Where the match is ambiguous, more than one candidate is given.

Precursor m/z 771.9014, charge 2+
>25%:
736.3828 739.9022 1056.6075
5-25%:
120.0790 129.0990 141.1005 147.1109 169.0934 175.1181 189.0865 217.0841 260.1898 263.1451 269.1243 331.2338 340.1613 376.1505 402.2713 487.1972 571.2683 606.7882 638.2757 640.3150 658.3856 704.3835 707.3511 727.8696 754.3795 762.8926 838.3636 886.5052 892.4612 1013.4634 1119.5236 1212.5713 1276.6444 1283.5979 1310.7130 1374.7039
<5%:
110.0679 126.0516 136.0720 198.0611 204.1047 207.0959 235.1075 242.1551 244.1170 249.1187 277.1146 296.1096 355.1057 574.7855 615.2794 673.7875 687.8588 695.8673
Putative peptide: APGNM(ox)GLLDQQAALK
Confidence in the match: very strong
Modified residues: oxidation on M5 | Formula: C65H111N19O22S | Calculated mass: 1541.7872 Da | Cleavages seen: 11 of 14 | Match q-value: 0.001 | Precursor neutral mass: 1541.788 Da | Stretches of unproven order: G3-N4, G6-L7, L8-D9
Marked peaks:
141.1005,a2
147.1109,y1
269.1243,internal PGN
331.2338,y3
340.1613,b4
402.2713,y4
487.1972,b5
658.3856,y6
687.8588,y13^2+
704.3835,y14-64^2+
727.8696,y14-17^2+
736.3828,y14^2+
739.9022,parent-64^2+
762.8926,parent-18^2+
886.5052,y8
1013.4634,b10
1056.6075,y10
1212.5713,b12
1283.5979,b13
1310.7130,y13-64
1374.7039,y13

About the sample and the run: Sample from Heligmosomoides polygyrus bakeri. Sample conditions: material: excretory-secretory products; time: L4 stage (6 days post infection). The sample was digested using trypsin. Instrument = LTQ Orbitrap Elite.